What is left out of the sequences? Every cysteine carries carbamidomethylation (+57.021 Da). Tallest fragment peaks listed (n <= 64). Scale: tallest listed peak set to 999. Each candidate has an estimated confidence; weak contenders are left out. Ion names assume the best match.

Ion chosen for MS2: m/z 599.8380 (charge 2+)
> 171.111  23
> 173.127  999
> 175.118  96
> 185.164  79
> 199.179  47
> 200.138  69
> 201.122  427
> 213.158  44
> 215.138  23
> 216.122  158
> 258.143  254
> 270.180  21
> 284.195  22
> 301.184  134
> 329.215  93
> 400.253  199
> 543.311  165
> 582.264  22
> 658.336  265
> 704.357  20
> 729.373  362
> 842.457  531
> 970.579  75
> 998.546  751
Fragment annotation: y_3 = 301.184, y_5 = 543.311, y_6 = 658.336, y_7 = 729.373, y_8 = 842.457, y_10 = 998.546, b_2 = 201.122, b_3 = 258.143, a_2 = 173.127, int. VL-CO = 185.164, int. VL = 213.158, int. GVL = 270.180, int. VLA = 284.195
Putative IDs:
1. TVGVLADLQ[Deamidated]GPK (prob. 0.98)
Modified residues: deamidation on Q9; Molecular formula: C53H91N13O18; Calculated mass: 1197.6605 Da; Intensity explained: 83%; Precursor neutral mass: 1197.661 Da; Order not shown by the fragments: T1-V2, L8-Q9, G10-K12

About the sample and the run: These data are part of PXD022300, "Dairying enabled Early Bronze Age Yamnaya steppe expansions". The sample: organism: Homo sapiens; material: dental calculus (ancient). Digest: trypsin. Analysis was carried out on Q Exactive HF.